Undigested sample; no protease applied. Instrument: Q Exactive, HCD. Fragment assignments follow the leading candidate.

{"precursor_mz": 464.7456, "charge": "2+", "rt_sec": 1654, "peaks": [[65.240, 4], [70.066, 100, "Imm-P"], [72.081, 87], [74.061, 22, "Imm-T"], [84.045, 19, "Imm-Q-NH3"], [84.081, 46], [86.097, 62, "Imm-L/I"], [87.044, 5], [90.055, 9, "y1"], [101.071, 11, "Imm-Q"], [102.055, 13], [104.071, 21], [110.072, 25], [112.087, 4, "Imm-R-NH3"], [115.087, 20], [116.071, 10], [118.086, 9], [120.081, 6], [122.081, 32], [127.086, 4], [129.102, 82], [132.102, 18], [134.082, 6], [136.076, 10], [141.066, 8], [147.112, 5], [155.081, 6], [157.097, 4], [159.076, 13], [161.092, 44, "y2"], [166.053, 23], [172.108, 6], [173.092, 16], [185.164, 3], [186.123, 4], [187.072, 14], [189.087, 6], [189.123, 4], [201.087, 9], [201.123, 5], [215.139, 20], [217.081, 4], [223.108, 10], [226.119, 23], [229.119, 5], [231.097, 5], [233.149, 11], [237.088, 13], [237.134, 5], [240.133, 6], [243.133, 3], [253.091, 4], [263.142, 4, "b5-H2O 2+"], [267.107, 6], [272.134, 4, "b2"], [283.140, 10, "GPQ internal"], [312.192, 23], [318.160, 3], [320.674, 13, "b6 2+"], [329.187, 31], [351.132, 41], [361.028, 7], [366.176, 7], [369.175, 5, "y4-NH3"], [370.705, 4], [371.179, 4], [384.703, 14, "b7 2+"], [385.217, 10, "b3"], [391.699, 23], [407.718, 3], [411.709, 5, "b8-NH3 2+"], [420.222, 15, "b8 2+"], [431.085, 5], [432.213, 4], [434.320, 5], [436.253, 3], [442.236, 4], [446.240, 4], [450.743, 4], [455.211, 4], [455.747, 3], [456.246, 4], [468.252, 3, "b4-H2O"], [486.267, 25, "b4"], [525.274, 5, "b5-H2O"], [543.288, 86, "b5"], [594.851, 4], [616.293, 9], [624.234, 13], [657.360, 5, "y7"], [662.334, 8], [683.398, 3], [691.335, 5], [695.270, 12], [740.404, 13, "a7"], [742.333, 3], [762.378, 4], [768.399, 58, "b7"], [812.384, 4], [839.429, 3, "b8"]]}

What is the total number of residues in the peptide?
The peptide is 9 residues long.

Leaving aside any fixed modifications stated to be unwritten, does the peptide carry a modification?
No, none.

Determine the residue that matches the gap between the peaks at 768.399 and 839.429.
A gap of 71.030 fits alanine (A), residue mass 71.037.

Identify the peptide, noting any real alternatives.
- RDITGPQAA 0.99

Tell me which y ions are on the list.
y1, y2 and y7.

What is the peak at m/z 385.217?
The peak at m/z 385.217 is assigned to b3, which represents the first 3 residues (RDI), charge 1+.

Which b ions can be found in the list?
b2, b3, b4, b5, b6, b7 and b8.